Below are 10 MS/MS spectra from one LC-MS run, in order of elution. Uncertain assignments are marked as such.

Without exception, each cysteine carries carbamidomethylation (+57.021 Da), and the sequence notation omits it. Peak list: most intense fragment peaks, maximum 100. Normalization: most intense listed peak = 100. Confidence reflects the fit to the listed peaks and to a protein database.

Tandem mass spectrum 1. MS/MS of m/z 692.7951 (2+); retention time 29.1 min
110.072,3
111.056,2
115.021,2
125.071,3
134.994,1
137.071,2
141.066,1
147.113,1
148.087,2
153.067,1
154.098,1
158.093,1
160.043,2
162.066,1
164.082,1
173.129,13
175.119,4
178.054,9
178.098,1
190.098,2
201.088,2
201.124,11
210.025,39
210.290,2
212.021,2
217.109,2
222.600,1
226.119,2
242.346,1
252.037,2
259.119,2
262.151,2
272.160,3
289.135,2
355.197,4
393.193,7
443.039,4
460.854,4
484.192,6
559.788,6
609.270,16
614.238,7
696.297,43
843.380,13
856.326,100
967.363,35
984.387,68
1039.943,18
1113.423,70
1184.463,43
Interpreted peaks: y1 (175.12); y2 (262.15); y3 (393.19); y5 (609.27); y6 (696.30); y7 (856.33); y8 (984.39); y9 (1113.42); y10 (1184.46); b2 (201.12); b3 (272.16); y1-NH3 (158.09); y8-NH3 (967.36); y8-NH3++ (484.19); a2 (173.13); internal-AE (201.09)
First choice: SLAEQCSSEMSR
Certainty: 99%
Elemental formula: C52H89N17O23S2; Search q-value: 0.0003; Organism: Chlamydomonas reinhardtii; Measured neutral mass: 1383.576 Da

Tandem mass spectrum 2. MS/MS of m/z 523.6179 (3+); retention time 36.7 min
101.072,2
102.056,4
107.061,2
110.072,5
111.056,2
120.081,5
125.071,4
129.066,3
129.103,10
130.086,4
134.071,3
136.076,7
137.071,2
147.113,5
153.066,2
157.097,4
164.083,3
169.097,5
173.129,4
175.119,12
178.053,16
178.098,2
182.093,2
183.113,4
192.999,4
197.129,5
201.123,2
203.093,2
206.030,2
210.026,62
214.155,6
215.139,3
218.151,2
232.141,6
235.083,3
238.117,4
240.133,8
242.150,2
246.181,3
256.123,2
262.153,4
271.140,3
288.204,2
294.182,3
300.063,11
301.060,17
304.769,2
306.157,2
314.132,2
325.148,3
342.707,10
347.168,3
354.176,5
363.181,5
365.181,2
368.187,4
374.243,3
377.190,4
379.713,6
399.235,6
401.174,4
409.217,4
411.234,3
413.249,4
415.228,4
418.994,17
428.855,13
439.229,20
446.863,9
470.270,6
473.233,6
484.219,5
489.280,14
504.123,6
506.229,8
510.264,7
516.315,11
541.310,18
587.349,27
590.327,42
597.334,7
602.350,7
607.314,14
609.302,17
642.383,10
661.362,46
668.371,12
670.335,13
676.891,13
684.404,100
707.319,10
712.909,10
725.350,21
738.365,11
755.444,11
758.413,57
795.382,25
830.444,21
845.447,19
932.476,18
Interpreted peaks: y1 (147.11); y2 (246.18); y4 (374.24); y6 (516.32); y7 (587.35); y7++ (294.18); y8 (684.40); y8++ (342.71); y9 (755.44); b2 (242.15); y1-H2O (129.10); y1-NH3 (130.09); b6-H2O (510.26); b8-H2O (725.35); a1 (101.07); a2 (214.16); internal-AAP (240.13); internal-AAAG (271.14); internal-PAAAGA (439.23)
First choice: QLASAGQSAAPAAAGAVK
Certainty: 90%
Elemental formula: C66H113N21O23; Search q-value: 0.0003; Organism: Chlamydomonas reinhardtii; Measured neutral mass: 1567.832 Da
Apparently also in the isolation window: LSSPATLNSR/2 at m/z 523.28, with y1 (175.12); b2 (201.12); y2 (262.15); y4 (489.28); y5 (590.33); y6 (661.36); y7 (758.41); y8 (845.45); y9 (932.48)

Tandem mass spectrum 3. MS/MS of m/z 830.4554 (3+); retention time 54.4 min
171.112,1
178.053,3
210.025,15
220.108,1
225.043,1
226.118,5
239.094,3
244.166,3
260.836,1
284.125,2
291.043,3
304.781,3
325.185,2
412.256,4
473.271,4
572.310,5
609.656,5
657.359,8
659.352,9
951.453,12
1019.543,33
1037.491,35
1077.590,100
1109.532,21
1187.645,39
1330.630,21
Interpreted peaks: y2 (244.17); y4 (412.26); b5 (473.27); b7 (657.36); b11 (1019.54); b13 (1187.65); internal-PQ (226.12); internal-QPV (325.19)
First choice: KASSVPSPPPAPAPQPVQQAAAPAPK
Certainty: 90%
Elemental formula: C112H181N31O33; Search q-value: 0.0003; Organism: Chlamydomonas reinhardtii; Measured neutral mass: 2488.344 Da

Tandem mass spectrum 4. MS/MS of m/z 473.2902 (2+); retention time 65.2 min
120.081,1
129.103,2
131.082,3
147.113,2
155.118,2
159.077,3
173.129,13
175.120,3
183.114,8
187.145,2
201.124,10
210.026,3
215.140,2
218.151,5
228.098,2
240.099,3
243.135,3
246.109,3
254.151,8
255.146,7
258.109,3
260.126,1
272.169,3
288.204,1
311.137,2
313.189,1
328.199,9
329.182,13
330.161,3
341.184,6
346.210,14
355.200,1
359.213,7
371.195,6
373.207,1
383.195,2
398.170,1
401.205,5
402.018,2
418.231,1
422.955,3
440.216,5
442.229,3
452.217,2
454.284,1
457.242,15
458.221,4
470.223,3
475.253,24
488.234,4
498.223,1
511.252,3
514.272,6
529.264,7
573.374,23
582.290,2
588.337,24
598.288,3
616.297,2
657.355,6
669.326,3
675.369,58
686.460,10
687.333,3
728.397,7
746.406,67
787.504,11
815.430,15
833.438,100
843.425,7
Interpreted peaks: y1 (175.12); y5 (573.37); y6 (686.46); y7 (787.50); b2 (159.08); b3 (260.13); b4 (373.21); b4-H2O (355.20); a2 (131.08)
First choice: SATLTLIAR
Certainty: 90%
Elemental formula: C41H76N12O13; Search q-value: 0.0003; Organism: Chlamydomonas reinhardtii; Measured neutral mass: 944.566 Da

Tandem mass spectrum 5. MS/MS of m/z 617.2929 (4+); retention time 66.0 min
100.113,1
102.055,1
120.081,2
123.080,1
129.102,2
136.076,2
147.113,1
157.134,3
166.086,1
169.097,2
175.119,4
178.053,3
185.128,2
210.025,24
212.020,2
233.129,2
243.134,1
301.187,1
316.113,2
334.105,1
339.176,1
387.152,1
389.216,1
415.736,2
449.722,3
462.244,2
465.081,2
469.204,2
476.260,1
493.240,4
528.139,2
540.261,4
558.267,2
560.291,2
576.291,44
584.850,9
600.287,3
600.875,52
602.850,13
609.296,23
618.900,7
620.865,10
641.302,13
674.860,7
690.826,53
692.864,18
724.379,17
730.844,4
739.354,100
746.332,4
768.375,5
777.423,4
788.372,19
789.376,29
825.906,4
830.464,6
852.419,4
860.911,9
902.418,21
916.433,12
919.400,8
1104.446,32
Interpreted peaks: y1 (175.12); y4 (576.29); y7 (919.40); y10++ (609.30); y11++ (690.83); y12++ (739.35); y12+++ (493.24); y15++ (860.91); b2 (185.13); b7 (746.33); y10-H2O++ (600.29); y12-NH3++ (730.84); y16-H2O++ (916.43); a2 (157.13); internal-ADE (316.11); internal-M(ox)AD (334.11); internal-ADEA (387.15); internal-YAAR (462.24); Imm-E (102.06); Imm-Y (136.08)
First choice: ALVM(ox)ADEAATPYAARPMDHYTR
Certainty: 90%
Elemental formula: C106H164N30O34S2; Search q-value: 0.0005; Organism: Chlamydomonas reinhardtii; Measured neutral mass: 2465.142 Da

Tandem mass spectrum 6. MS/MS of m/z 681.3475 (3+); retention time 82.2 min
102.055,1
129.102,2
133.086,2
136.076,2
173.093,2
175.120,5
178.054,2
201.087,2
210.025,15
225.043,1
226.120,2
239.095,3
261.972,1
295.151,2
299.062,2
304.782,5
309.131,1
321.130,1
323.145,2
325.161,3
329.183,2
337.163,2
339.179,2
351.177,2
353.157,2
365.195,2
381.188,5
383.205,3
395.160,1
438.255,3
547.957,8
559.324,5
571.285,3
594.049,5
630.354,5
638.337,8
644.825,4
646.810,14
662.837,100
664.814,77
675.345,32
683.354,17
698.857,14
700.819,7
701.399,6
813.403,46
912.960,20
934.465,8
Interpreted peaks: y1 (175.12); y5 (559.32); y6 (630.35); y7 (701.40); y18+++ (638.34); b2 (201.09); b10++ (571.29); b16++ (813.40); b18++ (934.47); y17-NH3++ (912.96); a1 (102.06); a2 (173.09); p-H2O+++ (675.35)
First choice: EAAEAEERRVAEAAAAIER
Certainty: 90%
Elemental formula: C83H140N28O32; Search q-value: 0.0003; Organism: Chlamydomonas reinhardtii; Measured neutral mass: 2041.021 Da

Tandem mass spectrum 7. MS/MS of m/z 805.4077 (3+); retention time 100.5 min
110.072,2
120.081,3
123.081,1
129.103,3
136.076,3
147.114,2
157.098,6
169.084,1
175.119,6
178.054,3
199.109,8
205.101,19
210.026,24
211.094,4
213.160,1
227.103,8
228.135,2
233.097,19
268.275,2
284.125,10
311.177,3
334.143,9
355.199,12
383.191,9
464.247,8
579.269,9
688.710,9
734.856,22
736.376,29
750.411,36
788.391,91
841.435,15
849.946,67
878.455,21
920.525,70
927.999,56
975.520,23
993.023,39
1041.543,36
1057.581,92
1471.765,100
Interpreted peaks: y1 (175.12); y6 (750.41); y8 (920.53); y9 (1057.58); y13 (1471.77); y13++ (736.38); y16++ (849.95); y18++ (928.00); b2 (233.10); b3 (334.14); y16-NH3++ (841.44); a2 (205.10); internal-GV-CO (129.10); internal-GV (157.10); internal-TP (199.11); internal-PE (227.10); internal-GGI (228.14); internal-PEG (284.13); internal-PEGV (383.19); Imm-H (110.07); Imm-Y (136.08)
First choice: TMTPEGVGGIAQTNHLGPYTLTR
Certainty: 90%
Elemental formula: C104H168N30O34S; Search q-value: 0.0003; Organism: Chlamydomonas reinhardtii; Measured neutral mass: 2413.201 Da

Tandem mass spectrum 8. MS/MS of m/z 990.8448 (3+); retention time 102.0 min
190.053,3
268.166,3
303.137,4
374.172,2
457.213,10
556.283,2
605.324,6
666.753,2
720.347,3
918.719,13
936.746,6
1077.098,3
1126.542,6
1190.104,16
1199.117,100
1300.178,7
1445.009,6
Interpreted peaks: y6 (605.32); y7 (720.35); y24++ (1199.12); b1 (190.05); b2 (303.14); b3 (374.17); y24-H2O++ (1190.10); b4-H2O (457.21); b5-H2O (556.28); internal-VPA (268.17)
First choice: (ac)-M(ox)LATVPATASQGLNVSRPAVLDDGSDAKK
Certainty: 60%
Measured neutral mass: 2969.513 Da

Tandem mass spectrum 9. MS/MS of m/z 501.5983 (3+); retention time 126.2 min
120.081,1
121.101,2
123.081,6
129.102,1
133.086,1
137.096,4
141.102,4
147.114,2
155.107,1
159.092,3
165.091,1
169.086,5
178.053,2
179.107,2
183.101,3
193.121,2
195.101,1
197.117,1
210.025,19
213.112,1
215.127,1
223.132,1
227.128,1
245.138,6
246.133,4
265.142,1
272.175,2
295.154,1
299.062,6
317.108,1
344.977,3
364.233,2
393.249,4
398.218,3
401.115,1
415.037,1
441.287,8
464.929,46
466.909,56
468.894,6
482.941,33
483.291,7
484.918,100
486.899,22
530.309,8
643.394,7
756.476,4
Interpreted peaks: y1 (147.11); y3 (393.25); y4 (530.31); y5 (643.39); y6 (756.48); y1-H2O (129.10); a2 (272.18); Imm-F (120.08); Imm-W (159.09)
First choice: LWDSNMLIHFVK
Certainty: 90%
Elemental formula: C71H107N17O17S; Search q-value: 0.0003; Organism: Chlamydomonas reinhardtii; Measured neutral mass: 1501.773 Da

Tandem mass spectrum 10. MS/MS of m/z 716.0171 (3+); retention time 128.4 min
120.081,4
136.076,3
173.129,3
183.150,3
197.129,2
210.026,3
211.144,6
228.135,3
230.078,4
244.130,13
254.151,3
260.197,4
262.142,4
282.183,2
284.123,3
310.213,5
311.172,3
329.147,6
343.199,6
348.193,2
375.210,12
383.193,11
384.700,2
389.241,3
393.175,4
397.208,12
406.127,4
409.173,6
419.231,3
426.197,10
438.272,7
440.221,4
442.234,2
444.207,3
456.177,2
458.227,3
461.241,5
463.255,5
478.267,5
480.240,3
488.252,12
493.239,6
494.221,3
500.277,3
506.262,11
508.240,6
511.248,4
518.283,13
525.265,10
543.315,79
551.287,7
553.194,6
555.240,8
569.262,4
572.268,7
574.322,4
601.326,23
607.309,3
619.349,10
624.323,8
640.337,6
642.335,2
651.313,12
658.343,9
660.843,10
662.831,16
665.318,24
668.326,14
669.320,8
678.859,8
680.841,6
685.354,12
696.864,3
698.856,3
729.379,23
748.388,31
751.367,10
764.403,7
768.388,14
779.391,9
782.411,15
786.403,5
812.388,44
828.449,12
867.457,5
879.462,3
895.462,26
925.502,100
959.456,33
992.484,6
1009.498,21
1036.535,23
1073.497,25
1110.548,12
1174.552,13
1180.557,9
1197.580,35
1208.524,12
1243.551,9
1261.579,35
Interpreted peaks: y2 (260.20); y3 (389.24); y4 (518.28); y5 (665.32); y6 (812.39); y7 (959.46); y8 (1073.50); y9 (1174.55); y10 (1261.58); b3 (244.13); b4 (343.20); b5 (458.23); b6 (572.27); b7 (685.35); b8 (786.40); y4-H2O (500.28); y6-CH4SO (748.39); y7-CH4SO (895.46); y8-CH4SO (1009.50); y9-CH4SO (1110.55); y10-CH4SO (1197.58); y17-H2O++ (992.48); b6-NH3 (555.24); b7-NH3 (668.33); b8-H2O (768.39); b9-H2O (867.46); internal-VDN (329.15); internal-M(ox)EE (406.13); internal-VDNL (442.23); internal-DNLT (444.21); internal-FM(ox)EE (553.19); Imm-F (120.08)
First choice: SGVVDNLTVSTNFFM(ox)EELK
Certainty: 99%
Elemental formula: C94H148N22O33S; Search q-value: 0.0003; Organism: Chlamydomonas reinhardtii; Measured neutral mass: 2145.029 Da
Apparently also in the isolation window: LSAAYLYPLVQPVADPALDK/3 at m/z 715.39, with y2 (262.14); b5 (506.26); y5 (543.32); b6 (619.35); y6 (658.34); y7 (729.38); b7 (782.41); y8 (828.45); b8 (879.46); y9 (925.50)

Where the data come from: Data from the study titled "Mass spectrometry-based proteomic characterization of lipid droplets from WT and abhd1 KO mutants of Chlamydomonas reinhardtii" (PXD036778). Sample organism: Chlamydomonas reinhardtii. The sample: material: isolated lipid droplets; treatment: nitrogen starvation; genotype: abhd1-2 knockout. Digestion: trypsin. The experiment used Q Exactive HF as its mass spectrometer.